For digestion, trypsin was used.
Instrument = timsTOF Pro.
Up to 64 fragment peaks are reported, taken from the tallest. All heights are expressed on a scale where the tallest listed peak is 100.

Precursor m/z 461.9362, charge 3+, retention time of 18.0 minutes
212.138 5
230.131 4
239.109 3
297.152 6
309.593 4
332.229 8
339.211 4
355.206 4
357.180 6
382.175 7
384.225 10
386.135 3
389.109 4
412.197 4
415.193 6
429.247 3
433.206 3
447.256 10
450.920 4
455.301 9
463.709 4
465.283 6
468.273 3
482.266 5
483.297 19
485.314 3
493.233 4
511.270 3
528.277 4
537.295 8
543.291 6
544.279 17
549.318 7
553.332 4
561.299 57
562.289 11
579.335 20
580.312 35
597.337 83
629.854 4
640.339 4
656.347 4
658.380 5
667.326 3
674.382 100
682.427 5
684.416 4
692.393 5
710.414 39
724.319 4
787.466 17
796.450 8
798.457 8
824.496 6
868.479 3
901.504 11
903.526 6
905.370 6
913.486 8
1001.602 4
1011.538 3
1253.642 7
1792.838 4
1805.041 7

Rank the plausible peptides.
KTGPVNILNDGKK
Match probability: 99%

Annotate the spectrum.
{"b_2-H2O": 212.138, "y_3": 332.229, "b_4": 384.225, "NDGK internal": 415.193, "y_4-H2O": 429.247, "y_4": 447.256, "a_5": 455.301, "b_5-H2O": 465.283, "b_5": 483.297, "y_5-H2O": 543.291, "y_5-NH3": 544.279, "y_10^2+": 549.318, "y_5": 561.299, "b_6-NH3": 580.312, "b_6": 597.337, "y_6": 674.382, "a_7": 682.427, "b_7": 710.414, "y_7": 787.466, "y_8": 901.504}

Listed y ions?
y3, y4, y5, y6, y7, y8 and y10.